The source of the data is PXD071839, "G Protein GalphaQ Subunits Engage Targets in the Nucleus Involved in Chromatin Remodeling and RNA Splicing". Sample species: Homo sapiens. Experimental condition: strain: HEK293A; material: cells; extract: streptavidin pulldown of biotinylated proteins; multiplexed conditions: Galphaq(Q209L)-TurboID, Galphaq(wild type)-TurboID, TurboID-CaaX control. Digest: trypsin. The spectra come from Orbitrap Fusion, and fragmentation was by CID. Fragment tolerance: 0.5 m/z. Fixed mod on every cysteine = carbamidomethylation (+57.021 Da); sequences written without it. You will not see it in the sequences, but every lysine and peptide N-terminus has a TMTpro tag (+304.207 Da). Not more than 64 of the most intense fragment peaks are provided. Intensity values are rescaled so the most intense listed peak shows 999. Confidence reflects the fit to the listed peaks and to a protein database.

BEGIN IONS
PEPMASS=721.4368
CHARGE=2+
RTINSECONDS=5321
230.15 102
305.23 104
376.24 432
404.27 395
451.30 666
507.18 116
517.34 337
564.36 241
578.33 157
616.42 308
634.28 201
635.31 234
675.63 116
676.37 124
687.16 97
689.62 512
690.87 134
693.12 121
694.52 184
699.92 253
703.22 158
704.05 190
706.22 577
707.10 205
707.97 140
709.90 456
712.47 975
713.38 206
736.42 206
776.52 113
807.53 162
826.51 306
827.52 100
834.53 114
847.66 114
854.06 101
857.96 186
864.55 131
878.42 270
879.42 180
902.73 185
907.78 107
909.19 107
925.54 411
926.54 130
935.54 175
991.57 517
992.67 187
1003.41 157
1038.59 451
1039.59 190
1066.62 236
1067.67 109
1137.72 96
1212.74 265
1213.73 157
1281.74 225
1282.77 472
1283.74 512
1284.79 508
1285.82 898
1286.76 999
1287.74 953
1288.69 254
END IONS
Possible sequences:
1. AMAQTAIK - 99%
Modified residues: only the fixed ones
Error: -2.0 ppm
Matched intensity: 32%
Organism: Homo sapiens
Measured neutral mass: 1440.859 Da
Annotation: 451.30 (y1+ +K), 564.36 (y2+ +I), 635.31 (y3+ +A), 736.42 (y4+ +T), 864.55 (y5+ +Q), 935.54 (y6+ +A), 1066.62 (y7+ +M), 376.24 (b1+ +A), 507.18 (b2+ +M), 578.33 (b3+ +A), 706.22 (b4+ +Q), 807.53 (b5+ +T), 878.42 (b6+ +A), 991.57 (b7+ +I), 712.47 (prec-H2O++), 707.10 (b4+ iso1), 879.42 (b6+ iso1), 992.67 (b7+ iso1), 1067.67 (y7+ iso1)